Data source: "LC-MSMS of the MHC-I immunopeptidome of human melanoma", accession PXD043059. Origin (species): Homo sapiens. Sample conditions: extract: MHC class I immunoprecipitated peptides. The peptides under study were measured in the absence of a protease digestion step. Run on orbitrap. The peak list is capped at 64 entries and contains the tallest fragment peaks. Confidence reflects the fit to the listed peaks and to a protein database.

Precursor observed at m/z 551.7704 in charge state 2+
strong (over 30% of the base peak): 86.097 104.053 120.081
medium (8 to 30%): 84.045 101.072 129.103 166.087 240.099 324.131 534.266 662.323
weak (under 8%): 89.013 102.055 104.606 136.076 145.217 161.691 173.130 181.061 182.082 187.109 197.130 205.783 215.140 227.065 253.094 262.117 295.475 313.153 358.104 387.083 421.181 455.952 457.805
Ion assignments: 120.081 is immonium F | 86.097 is immonium L/I | 166.087 is y1 | 324.131 is b3 | 84.045 is immonium Q-NH3 | 101.072 is immonium Q | 534.266 is b5 | 662.323 is b6 | 313.153 is y2 | 421.181 is b4 | 253.094 is b2
Top candidate: DHAPLQQFF, probability 0.99
Modified residues: none
Chemical formula: C52H71N13O14
Monoisotopic mass: 1101.5243 Da
Species: Homo sapiens
Neutral mass: 1101.526 Da
Stretches of unproven order: D1-H2